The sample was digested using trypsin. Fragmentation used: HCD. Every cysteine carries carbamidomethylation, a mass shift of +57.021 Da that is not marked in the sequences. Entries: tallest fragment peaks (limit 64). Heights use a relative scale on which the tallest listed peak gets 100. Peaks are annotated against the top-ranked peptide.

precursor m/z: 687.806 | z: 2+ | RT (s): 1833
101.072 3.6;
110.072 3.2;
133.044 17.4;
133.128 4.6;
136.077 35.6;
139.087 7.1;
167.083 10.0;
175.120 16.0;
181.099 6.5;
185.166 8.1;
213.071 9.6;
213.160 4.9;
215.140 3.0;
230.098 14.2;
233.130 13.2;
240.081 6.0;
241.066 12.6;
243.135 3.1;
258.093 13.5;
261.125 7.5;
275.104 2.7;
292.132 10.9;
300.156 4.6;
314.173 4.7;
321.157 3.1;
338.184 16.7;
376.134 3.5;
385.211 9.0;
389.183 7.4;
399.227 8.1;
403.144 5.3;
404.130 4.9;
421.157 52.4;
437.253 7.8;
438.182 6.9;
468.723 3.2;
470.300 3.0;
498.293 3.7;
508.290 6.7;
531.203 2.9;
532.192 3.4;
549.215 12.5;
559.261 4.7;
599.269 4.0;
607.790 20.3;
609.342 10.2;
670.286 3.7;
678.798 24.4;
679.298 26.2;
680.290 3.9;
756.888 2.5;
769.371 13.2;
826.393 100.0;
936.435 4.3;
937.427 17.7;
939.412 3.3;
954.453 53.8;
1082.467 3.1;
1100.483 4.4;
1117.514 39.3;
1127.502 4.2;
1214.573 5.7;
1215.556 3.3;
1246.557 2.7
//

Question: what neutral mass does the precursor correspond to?
Evaluating 2 × (m/z − 1.00728) gives 1373.597 Da.

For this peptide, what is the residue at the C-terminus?
Arginine, symbol R.

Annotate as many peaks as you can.
y1 +R 175.12 | y2 +Y 338.18 | y3 +V 437.25 | y4 +A 508.29 | y5 +T 609.34 | y6 +C 769.37 | y7 +G 826.39 | y8 +Q 954.45 | y9 +Y 1117.51 | y9++ 559.26 | y10 +P 1214.57 | y10++ 607.79 | b2 +CP 258.09 | b3 +Y 421.16 | b4 +Q 549.22 | y2-NH3 321.16 | y8-H2O 936.44 | y8-NH3 937.43 | y8-H2O++ 468.72 | y9-NH3 1100.48 | y10-NH3++ 599.27 | b2-H2O 240.08 | b3-H2O 403.14 | b4-H2O 531.20 | b4-NH3 532.19 | a1 133.04 | a2 230.10 | prec-H2O++ 678.80 | prec-NH3++ 679.30 | int(PY-CO) 233.13 | int(PY) 261.13 | int(YQ) 292.13 | int(PYQ) 389.18 | Imm-Q 101.07 | Imm-Y 136.08

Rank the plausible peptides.
CPYQGCTAVYR (very high)

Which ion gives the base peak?
The ion observed at m/z 826.393 is y7. It represents the last 7 residues (GCTAVYR), charge 1+.

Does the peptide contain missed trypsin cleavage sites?
Zero missed sites.

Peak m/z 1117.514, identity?
m/z 1117.514 is y9: the last 9 residues (YQGCTAVYR), charge 1+.